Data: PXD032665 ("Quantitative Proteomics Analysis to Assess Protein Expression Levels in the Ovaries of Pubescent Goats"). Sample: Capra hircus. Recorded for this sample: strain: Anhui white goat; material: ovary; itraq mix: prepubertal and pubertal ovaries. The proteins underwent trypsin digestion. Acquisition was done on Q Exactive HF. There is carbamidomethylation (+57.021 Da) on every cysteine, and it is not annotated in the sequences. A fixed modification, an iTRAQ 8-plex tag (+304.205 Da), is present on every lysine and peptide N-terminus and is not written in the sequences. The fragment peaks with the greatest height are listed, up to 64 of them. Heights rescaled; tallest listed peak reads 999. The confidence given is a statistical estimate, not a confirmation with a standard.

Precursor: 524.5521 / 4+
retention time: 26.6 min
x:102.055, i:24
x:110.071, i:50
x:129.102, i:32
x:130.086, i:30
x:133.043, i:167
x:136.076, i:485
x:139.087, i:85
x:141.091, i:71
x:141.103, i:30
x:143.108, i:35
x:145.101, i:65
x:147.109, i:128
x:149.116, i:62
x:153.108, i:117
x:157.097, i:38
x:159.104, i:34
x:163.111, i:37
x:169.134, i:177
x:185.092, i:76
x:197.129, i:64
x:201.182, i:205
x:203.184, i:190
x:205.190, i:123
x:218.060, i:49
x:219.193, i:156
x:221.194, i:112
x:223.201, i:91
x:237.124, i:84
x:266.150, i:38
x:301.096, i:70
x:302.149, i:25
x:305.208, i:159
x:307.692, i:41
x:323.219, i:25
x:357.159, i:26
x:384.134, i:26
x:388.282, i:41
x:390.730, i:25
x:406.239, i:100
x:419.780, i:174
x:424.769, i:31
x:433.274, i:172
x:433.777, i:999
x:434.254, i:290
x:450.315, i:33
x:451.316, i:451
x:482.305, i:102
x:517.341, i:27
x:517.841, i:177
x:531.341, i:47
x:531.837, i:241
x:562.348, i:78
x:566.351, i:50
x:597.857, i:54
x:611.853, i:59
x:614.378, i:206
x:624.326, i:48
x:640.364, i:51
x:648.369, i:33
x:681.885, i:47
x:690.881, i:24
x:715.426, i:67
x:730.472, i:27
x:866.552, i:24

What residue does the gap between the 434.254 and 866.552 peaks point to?
That is a gap of 432.298, so it matches lysine (K) with an iTRAQ 8-plex tag (residue mass 432.300).

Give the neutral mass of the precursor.
2094.179 Da = 4 × (m/z − 1.00728).

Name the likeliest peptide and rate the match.
1. EKPVCGTTYK (99%)

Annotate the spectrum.
y1+ (451.32) | y2+ (614.38) | y2++ (307.69) | y3+ (715.43) | b1+ (434.25) | b2+ (866.55) | b2++ (433.78) | b3++ (482.31) | b4++ (531.84) | b5++ (611.85) | b6++ (640.36) | b7++ (690.88) | b2-H2O++ (424.77) | b7-H2O++ (681.89) | PV-CO internal (169.13) | PV internal (197.13) | CG internal (218.06) | PVC internal (357.16) | imm E (102.06) | imm C(cam) (133.04) | imm Y (136.08) | intact tag (305.21)

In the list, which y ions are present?
y1, y2 and y3.

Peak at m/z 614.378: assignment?
The peak at m/z 614.378 is assigned to y2+, which represents the last 2 residues (YK), charge 1+.

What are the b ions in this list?
b1, b2, b3, b4, b5, b6 and b7.

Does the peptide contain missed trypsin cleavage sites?
No, none.